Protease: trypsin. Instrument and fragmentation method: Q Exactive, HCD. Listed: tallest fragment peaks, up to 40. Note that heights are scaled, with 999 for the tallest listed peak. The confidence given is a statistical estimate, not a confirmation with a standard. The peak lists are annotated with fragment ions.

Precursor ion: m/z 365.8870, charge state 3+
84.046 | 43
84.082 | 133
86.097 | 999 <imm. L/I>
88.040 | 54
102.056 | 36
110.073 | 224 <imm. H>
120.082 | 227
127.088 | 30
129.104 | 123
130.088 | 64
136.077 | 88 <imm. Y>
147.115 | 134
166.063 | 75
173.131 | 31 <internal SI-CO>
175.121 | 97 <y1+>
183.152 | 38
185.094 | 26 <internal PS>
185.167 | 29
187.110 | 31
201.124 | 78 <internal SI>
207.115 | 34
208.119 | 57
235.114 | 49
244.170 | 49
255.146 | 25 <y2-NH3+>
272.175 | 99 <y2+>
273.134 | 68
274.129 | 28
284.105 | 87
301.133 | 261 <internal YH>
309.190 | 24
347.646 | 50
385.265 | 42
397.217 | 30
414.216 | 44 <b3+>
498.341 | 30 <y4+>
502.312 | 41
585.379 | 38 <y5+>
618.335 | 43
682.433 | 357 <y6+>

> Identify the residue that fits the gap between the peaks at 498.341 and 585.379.
A residue mass of 87.032, that of serine (S), matches the observed gap of 87.038.

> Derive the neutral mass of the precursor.
By the relation M = (m/z − 1.00728) × 3, M is 1094.639 Da.

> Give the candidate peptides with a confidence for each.
IYHPSILPR (98%)